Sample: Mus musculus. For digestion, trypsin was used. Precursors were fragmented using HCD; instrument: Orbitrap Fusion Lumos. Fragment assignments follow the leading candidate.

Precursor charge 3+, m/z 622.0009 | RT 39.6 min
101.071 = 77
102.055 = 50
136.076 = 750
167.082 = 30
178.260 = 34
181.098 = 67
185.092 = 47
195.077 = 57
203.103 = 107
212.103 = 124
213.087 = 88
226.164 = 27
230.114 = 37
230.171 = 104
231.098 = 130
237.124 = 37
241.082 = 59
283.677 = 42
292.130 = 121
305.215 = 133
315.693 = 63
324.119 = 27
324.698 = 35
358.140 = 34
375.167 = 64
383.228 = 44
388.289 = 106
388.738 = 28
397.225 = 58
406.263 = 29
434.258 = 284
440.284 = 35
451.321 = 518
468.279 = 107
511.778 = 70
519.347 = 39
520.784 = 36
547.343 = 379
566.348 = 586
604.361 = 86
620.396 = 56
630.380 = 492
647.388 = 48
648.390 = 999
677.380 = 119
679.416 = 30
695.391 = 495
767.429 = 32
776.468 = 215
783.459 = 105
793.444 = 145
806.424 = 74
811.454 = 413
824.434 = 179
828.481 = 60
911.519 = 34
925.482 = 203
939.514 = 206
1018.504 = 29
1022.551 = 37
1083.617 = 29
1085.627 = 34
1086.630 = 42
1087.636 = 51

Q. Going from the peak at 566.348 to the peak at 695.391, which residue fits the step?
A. The gap comes to 129.043. The residue that fits is glutamate (E), residue mass 129.043.

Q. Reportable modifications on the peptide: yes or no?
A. The answer is yes: a TMTpro tag on the N-terminus and a TMTpro tag on K10.

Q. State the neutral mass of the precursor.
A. Neutral mass: 1862.981 Da; formula: (m/z − 1.00728) × 3.

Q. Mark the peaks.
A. 101.071 is immonium Q, 102.055 is immonium E, 136.076 is immonium Y, 203.103 is internal TE-CO, 212.103 is internal QT-H2O, 213.087 is internal TE-H2O, 226.164 is y1++, 230.114 is internal QT, 231.098 is internal TE, 283.677 is y2++, 292.130 is internal YQ, 305.215 is whole tag, 406.263 is a1+, 434.258 is b1+, 451.321 is y1+, 519.347 is a2+, 547.343 is b2+, 566.348 is y2+, 620.396 is a3+, 630.380 is b3-H2O+, 648.390 is b3+, 677.380 is y3-H2O+, 695.391 is y3+, 783.459 is a4+, 793.444 is b4-H2O+, 806.424 is y4-H2O+, 811.454 is b4+, 824.434 is y4+, 911.519 is a5+, 925.482 is y5+, 939.514 is b5+, 1022.551 is b6-H2O+

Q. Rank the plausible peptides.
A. [TMTpro]-ELTYQTEEDK[TMTpro] (confidence 99%)

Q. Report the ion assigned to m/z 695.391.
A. Peak m/z 695.391 -> y3+: the last 3 residues (EDK), charge 1+.

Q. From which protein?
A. Myosin-6 (Myh6, Q02566), residues 1851 to 1860.

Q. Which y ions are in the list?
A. y1, y2, y3, y4 and y5.